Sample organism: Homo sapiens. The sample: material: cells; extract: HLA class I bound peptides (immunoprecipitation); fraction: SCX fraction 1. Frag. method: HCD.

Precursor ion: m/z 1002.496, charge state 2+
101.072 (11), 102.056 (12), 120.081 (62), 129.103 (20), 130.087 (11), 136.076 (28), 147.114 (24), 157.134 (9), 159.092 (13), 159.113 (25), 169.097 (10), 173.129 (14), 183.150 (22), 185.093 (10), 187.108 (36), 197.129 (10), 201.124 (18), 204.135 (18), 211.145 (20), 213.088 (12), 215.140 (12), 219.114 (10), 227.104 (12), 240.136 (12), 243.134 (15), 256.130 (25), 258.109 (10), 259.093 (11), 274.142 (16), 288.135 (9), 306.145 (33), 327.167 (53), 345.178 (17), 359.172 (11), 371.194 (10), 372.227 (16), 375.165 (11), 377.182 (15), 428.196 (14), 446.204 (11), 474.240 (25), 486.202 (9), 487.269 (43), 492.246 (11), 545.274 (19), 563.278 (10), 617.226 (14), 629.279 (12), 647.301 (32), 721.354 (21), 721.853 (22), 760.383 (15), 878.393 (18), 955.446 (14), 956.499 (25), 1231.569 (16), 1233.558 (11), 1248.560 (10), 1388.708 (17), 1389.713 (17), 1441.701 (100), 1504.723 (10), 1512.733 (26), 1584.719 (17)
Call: SVSAFAPIC[+57.0215]N[+0.9840]PVLC[+57.0215]PWGK, probability 99%
Modifications: carbamidomethylation on C9, deamidation on N10 and carbamidomethylation on C14
Protein: S-formylglutathione hydrolase (ESD, P10768)
Organism: Homo sapiens
Observed mass: 2002.977 Da
Explained peaks:
| m/z | ion |
|---|---|
| 147.114 | y1 |
| 204.135 | y2 |
| 487.269 | y4 |
| 647.301 | y5 |
| 760.383 | y6 |
| 956.499 | y8 |
| 1231.569 | y10 |
| 1441.701 | y12 |
| 721.354 | y12 2+ |
| 1512.733 | y13 |
| 187.108 | b2 |
| 274.142 | b3 |
| 345.178 | b4 |
| 492.246 | b5 |
| 563.278 | b6 |
| 129.103 | y1-H2O |
| 130.087 | y1-NH3 |
| 169.097 | b2-H2O |
| 256.130 | b3-H2O |
| 327.167 | b4-H2O |
| 474.240 | b5-H2O |
| 545.274 | b6-H2O |
| 159.113 | a2 |
| 183.150 | internal-PI-CO |
| 185.093 | internal-N[+0.9840]P-CO |
| 197.129 | internal-PV |
| 211.145 | internal-PI |
| 213.088 | internal-N[+0.9840]P |
| 219.114 | internal-AF |
| 288.135 | internal-SAF-H2O |
| 306.145 | internal-SAF |
| 377.182 | internal-SAFA |
| 486.202 | internal-PIC[+57.0215]N[+0.9840] |
| 120.081 | imm F |
| 159.092 | imm W |
| 721.853 | y12 2+ iso1 |